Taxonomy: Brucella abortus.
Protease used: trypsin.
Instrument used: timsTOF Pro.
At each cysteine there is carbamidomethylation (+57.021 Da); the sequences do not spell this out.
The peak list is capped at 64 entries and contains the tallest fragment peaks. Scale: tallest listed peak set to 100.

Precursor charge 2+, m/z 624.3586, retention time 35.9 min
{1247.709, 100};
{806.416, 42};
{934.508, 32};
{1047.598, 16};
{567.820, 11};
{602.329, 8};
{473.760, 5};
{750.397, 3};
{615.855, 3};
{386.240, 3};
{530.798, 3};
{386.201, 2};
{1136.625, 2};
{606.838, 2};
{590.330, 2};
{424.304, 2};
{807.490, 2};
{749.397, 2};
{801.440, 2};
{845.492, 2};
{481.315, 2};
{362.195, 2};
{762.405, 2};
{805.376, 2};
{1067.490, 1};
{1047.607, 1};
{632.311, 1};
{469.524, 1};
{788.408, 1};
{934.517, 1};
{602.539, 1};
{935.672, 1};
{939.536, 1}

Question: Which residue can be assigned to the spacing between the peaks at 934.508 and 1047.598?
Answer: Delta = 113.090; match: leucine or isoleucine (L/I) (residue mass 113.084).

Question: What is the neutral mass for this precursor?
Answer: Mass (neutral) 1246.703 Da, computed as (m/z − 1.00728) × 2.

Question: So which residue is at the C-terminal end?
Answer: Arginine, symbol R.

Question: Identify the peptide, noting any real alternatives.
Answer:
#1 ISLKGFGAALDR, 0.99

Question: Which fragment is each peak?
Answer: y3-NH3 = 386.20, SLKG internal = 386.24, b5-H2O = 481.32, y11++ = 567.82, y6 = 602.33, precursor-NH3++ = 615.86, y7 = 749.40, y8-H2O = 788.41, y8 = 806.42, b9 = 845.49, y9 = 934.51, y10 = 1047.60, precursor = 1247.71

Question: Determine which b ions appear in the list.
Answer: b9.

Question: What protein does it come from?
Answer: Invasion protein B homolog BruAb1_0366 (BruAb1_0366, Q57F20), residues 156 to 167.

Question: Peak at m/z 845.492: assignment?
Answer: The peak at m/z 845.492 is assigned to b9, which represents the first 9 residues (ISLKGFGAA), charge 1+.

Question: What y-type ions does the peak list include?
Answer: y6, y7, y8, y9, y10 and y11.